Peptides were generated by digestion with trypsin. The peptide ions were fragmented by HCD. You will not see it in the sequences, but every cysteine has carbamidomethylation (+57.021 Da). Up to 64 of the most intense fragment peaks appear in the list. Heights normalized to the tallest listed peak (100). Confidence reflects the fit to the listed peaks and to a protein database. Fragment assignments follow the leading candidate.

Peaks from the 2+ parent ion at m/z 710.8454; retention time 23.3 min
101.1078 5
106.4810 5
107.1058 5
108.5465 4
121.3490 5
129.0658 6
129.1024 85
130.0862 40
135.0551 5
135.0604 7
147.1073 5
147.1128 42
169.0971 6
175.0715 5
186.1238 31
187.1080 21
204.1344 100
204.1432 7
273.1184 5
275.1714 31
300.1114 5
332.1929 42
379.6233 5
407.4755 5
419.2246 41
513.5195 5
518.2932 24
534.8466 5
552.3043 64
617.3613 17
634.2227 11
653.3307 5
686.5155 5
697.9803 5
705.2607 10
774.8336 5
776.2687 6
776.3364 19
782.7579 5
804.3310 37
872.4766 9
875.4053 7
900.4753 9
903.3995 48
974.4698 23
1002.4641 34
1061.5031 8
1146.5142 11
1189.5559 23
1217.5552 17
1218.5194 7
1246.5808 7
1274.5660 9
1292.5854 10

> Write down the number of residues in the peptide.
14 amino acid residues.

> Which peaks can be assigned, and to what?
{"y1 +K": 147.1128, "y2 +G": 204.1344, "y3 +A": 275.1714, "y4 +G": 332.1929, "y5 +S": 419.2246, "y6 +V": 518.2932, "y7 +V": 617.3613, "y11++": 552.3043, "y13++ +SD": 653.3307, "b5": 634.2227, "b6 +A": 705.2607, "b7 +V": 804.3310, "b8 +V": 903.3995, "b9 +V": 1002.4641, "b11 +SG": 1146.5142, "b12 +A": 1217.5552, "y1-H2O": 129.1024, "y1-NH3": 130.0862, "y2-H2O": 186.1238, "y2-NH3": 187.1080, "a2": 175.0715, "a7": 776.3364, "a8": 875.4053, "a9": 974.4698, "a12": 1189.5559, "GA internal": 129.0658, "SGAG internal": 273.1184, "K immonium": 101.1078}

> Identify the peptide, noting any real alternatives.
DSDCRAVVVSGAGK
Confidence: firm, 99%